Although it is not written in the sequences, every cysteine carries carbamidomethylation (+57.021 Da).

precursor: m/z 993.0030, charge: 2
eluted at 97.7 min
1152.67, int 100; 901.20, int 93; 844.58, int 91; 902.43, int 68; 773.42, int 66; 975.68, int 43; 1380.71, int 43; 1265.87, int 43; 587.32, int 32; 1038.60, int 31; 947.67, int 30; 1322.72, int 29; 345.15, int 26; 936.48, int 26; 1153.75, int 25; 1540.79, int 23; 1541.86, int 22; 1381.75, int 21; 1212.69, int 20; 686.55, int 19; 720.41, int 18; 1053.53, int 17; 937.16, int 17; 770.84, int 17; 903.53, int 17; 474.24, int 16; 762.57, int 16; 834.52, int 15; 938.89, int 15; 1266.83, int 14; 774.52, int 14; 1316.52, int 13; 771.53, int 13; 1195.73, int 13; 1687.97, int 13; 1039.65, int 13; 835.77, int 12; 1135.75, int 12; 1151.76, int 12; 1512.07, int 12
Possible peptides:
#1 IALFCDINK[+8.0142]ESVIECR[+10.0083] | confident, 99%
Monoisotopic mass: 1983.9877 Da
Error: +1.9 ppm
Matched intensity: 71%
Bonds covered: 12 of 15
Protein: CTP synthase (pyrG, A6QIX1)
Organism: Staphylococcus aureus
Stretches of unproven order: A2-L3, K9-E10, C15-R16
Assignments: 345.15: y2; 474.24: y3; 587.32: y4; 686.55: y5; 720.41: b6; 770.84: y12 2+; 773.42: y6; 774.52: y6 M+1; 844.58: y13 2+; 901.20: y14 2+ or b15 2+; 936.48: y15 2+; 947.67: b8; 1038.60: y8; 1039.65: y8 M+1; 1152.67: y9; 1153.75: y9 M+1; 1195.73: b10-NH3; 1212.69: b10; 1265.87: y10; 1266.83: y10 M+1; 1380.71: y11; 1540.79: y12; 1541.86: y12 M+1; 1687.97: y13

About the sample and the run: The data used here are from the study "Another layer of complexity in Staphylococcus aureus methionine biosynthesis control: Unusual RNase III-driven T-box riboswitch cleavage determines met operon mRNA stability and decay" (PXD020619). Origin (species): Staphylococcus aureus subsp. aureus str. Newman. Digestion was done with trypsin. The experiment used CID for fragmentation. The fragment scans are low resolution (about ±0.5 m/z).